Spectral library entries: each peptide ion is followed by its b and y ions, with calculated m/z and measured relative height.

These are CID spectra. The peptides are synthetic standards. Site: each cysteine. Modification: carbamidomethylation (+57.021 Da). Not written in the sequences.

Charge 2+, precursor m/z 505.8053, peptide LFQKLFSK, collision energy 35
147.113	3	y1
234.145	20	y2
261.160	25	b2
375.729	11	y6^2
381.213	22	y3
389.218	9	b3
432.753	2	b7^2
449.263	89	y7^2
494.297	31	y4
517.313	6	b4
622.392	49	y5
630.397	11	b5
750.451	100	y6
777.466	14	b6
864.498	14	b7
897.519	12	y7

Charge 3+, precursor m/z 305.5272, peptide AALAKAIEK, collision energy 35
143.081	11	b2
256.166	1	b3
330.208	9	y6^2
386.750	100	y7^2
422.269	12	y8^2

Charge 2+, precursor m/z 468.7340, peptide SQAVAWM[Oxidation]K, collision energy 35
147.113	1	y1
216.098	42	b2
287.135	24	b3
294.148	4	y2
386.203	18	b4
425.218	2	y7^2
457.241	7	b5
480.228	12	y3
551.265	41	y4
643.320	2	b6
650.333	34	y5
721.370	100	y6
790.355	5	b7

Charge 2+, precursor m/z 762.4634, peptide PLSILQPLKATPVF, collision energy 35
298.176	6	b3
362.207	31	y3
411.260	8	b4
463.255	5	y4
524.344	16	b5
531.340	2	b10^2
534.292	3	y5
581.863	5	b11^2
613.879	2	y11^2
630.390	10	b12^2
652.403	66	b6
657.395	5	y12^2
662.387	8	y6
679.924	33	b13^2
713.937	3	y13^2
749.456	1	b7
775.471	2	y7
862.540	8	b8
872.524	91	y8
990.635	8	b9
1000.583	17	y9
1061.672	10	b10
1113.667	19	y10
1162.719	100	b11
1226.751	3	y11
1313.783	9	y12
1358.841	1	b13

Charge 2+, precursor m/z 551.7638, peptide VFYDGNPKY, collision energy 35
182.081	4	y1
247.144	28	b2
310.176	1	y2
407.229	10	y3
410.207	4	b3
428.695	4	y7^2
461.227	7	b8^2
502.230	5	y8^2
521.272	2	y4
525.234	5	b4
578.293	8	y5
693.320	16	y6
696.299	6	b6
856.384	100	y7
921.446	10	b8
1003.452	6	y8

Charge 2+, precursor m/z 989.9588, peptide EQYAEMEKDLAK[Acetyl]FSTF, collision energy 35
354.166	2	y3
492.209	4	b4
501.234	28	y4
614.316	7	y10^2
671.340	32	y5
679.837	2	y11^2
739.845	70	b12^2
742.377	6	y6
744.358	8	y12^2
752.292	10	b6
813.379	81	b13^2
855.461	8	y7
856.895	59	b14^2
861.408	2	y14^2
881.335	17	b7
907.419	20	b15^2
925.438	4	y15^2
970.488	7	y8
1009.430	2	b8
1098.583	8	y9
1124.456	3	b9
1227.626	11	y10
1237.541	35	b10
1308.578	57	b11
1358.666	11	y11
1478.683	100	b12
1487.709	3	y12
1625.752	36	b13
1712.784	1	b14
1721.809	3	y14